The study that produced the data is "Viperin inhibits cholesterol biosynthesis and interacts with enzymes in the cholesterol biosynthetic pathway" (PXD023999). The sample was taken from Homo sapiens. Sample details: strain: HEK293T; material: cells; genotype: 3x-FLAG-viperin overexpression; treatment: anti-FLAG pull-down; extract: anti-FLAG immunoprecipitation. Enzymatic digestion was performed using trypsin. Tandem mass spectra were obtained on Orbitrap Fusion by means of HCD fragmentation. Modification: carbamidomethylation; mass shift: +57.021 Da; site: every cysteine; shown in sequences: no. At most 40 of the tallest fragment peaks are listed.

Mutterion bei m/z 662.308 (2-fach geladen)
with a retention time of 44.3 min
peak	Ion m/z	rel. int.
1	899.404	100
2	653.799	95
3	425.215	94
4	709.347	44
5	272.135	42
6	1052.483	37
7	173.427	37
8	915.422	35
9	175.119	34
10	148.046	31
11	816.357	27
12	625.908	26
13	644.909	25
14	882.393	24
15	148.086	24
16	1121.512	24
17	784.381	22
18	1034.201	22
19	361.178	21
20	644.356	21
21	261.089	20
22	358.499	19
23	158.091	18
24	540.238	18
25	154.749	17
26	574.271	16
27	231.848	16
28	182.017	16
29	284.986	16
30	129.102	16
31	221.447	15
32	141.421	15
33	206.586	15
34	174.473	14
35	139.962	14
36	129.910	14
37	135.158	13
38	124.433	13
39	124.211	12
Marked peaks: 175.12: y1, 425.22: y3, 540.24: y4, 816.36: y6, 915.42: y7, 1052.48: y8, 272.14: b2, 784.38: b6, 899.40: b7, 158.09: y1-NH3, 653.80: precursor-NH3 2+
Suggested sequence: RDHVFEDSYR
Probability: 99%
Mods: none
Chemical formula: C57H82N18O19
Calculated mass: 1322.6004 Da
Backbone bonds with an ion: 6 of 9
From protein: E3 ubiquitin-protein ligase HUWE1 (HUWE1, Q7Z6Z7)
Location: 4023-4032